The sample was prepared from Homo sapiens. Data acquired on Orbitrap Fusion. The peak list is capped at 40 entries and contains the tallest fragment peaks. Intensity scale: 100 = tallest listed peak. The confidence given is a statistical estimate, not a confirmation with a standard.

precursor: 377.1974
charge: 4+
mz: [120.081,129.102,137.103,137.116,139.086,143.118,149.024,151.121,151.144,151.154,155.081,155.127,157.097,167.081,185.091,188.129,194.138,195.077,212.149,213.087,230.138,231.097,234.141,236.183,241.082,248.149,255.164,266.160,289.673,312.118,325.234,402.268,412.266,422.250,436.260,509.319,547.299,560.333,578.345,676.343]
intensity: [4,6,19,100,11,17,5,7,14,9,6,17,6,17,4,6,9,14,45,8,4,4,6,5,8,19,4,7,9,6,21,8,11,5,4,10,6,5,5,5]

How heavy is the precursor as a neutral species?
Multiplying (m/z − 1.00728) by 4 gives a neutral mass of 1504.760 Da.

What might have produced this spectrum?
EEAVK[Label:13C(6)15N(2)]EK[Label:13C(6)15N(2)]S[Phospho]PSLGK[Label:13C(6)15N(2)] [99%]

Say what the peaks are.
- 137.12: y1-H2O
- 155.13: y1
- 194.14: y2-H2O
- 212.15: y2
- 231.10: a2
- 241.08: b2-H2O
- 255.16: y5^2+
- 289.67: y6-H3PO4^2+
- 312.12: b3-H2O
- 325.23: y3
- 402.27: int. K[Label:13C(6)15N(2)]EK[Label:13C(6)15N(2)]
- 412.27: y4
- 422.25: y8-H3PO4^2+
- 436.26: int. EAVK[Label:13C(6)15N(2)]
- 509.32: y5
- 547.30: b5-H2O
- 578.35: y6-H3PO4

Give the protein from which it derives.
Ribosomal L1 domain-containing protein 1 (RSL1D1, O76021), residues 436 to 448.

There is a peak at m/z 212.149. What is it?
The ion observed at m/z 212.149 is y2. It represents the last 2 residues (GK), charge 1+.